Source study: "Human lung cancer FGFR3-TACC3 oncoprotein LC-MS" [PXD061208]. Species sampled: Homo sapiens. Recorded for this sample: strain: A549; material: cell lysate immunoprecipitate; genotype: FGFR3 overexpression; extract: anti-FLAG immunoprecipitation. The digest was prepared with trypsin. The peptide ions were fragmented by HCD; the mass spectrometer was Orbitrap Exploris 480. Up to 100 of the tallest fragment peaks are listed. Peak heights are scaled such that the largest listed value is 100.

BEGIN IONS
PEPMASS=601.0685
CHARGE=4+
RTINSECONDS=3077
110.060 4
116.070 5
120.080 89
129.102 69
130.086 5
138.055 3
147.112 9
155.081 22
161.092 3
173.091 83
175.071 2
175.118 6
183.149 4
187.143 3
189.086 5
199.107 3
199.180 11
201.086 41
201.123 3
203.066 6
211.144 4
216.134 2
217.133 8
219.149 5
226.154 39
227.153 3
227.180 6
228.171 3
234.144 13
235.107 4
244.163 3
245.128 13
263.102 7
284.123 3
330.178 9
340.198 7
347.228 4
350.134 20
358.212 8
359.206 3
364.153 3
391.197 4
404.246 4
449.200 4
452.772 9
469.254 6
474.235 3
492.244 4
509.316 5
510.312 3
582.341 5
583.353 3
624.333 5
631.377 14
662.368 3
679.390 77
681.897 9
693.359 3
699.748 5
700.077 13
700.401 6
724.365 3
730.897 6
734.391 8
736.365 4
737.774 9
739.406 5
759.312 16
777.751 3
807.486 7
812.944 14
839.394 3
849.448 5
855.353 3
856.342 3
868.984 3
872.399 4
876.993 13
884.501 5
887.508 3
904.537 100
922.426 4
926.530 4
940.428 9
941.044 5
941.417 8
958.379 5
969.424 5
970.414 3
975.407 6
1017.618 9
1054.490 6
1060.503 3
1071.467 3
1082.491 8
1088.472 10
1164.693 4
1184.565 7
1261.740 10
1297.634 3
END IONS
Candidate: AESDFVKFDTPFLPKPLFFR
Estimated confidence: 0.99
Elemental formula: C118H169N25O29
Theoretical neutral mass: 2400.2518 Da
Backbone bonds with an ion: 15 of 19
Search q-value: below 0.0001
Protein match: Ribosomal RNA processing protein 1 homolog B (RRP1B, Q14684)
Organism: Homo sapiens
Observed mass: 2400.245 Da
Residues whose order the peaks leave open: A1-E2, S3-F5
Fragment ions:
175.118: y1+
469.254: y3+
582.341: y4+
679.390: y5+
340.198: y5++
807.486: y6+
404.246: y6++
904.537: y7+
452.772: y7++
1017.618: y8+
509.316: y8++
1164.693: y9+
1261.740: y10+
631.377: y10++
681.897: y11++
739.406: y12++
812.944: y13++
876.993: y14++
926.530: y15++
734.391: y18+++
201.086: b2+
662.368: y5-NH3+
887.508: y7-NH3+
730.897: y12-NH3++
173.091: a2+
175.071: internal SD-CO
183.149: internal LP-CO
199.107: internal TP
203.066: internal SD
211.144: internal LP
217.133: internal PF-CO
226.154: internal PK
228.171: internal VK
235.107: internal DF-CO
245.128: internal PF
263.102: internal DF
350.134: internal SDF
358.212: internal PFL
391.197: internal KFD
449.200: internal SDFV
492.244: internal KFDT
120.080: F immonium